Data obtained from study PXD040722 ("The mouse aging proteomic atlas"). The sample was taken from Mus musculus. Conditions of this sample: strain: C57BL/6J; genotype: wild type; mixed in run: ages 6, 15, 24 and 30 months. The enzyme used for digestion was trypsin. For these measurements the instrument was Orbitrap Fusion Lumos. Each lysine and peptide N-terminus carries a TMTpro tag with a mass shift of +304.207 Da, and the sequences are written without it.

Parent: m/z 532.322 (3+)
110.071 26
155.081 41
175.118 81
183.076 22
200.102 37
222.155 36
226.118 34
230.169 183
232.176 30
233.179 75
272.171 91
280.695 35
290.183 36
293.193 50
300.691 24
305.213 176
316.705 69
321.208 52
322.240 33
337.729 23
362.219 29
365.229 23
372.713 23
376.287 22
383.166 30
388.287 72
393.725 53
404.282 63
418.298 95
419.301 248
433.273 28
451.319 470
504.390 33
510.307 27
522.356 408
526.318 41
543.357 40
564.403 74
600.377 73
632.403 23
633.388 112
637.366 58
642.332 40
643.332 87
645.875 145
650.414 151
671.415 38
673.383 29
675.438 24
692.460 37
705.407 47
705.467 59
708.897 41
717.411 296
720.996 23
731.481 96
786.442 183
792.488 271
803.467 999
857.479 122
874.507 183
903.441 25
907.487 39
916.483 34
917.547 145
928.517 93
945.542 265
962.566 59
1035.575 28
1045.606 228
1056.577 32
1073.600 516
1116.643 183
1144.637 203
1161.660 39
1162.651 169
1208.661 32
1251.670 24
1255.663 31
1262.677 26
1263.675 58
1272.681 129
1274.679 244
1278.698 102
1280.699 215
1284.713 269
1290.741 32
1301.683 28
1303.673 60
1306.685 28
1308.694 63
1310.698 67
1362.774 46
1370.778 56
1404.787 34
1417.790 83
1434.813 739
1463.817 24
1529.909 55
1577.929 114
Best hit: VRGADAAQAK
Certainty: 99%
Other candidates: none found
Modified residues: only the fixed ones
Elemental formula: C56[13C]14H121N17[15N]4O20
Explained intensity: 49%
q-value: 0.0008
Precursor neutral mass: 1593.944 Da
Assignments: b5 803.467 | b8 1073.600 | y1 451.319 | y2 522.356 | y5 792.488 | b7 945.542 | a8 1045.606 | b9 1144.637 | b5-17 786.442 | b6 874.507 | a9 1116.643 | whole tag 305.213 | y3 650.414 | a7 917.547 | b6-17 857.479 | y3-17 633.388 | b7-17 928.517 | b3-17 600.377 | b1 404.282 | b5-17(2+) 393.725 | prec-18(3+) 526.318 | b2-17 543.357 | b4-17 671.415 | internal AQ 200.102 | b2(2+) 280.695 | b8-17 1056.577 | y8 1035.575 | b3-17(2+) 300.691 | y3-18 632.403 | a1 376.287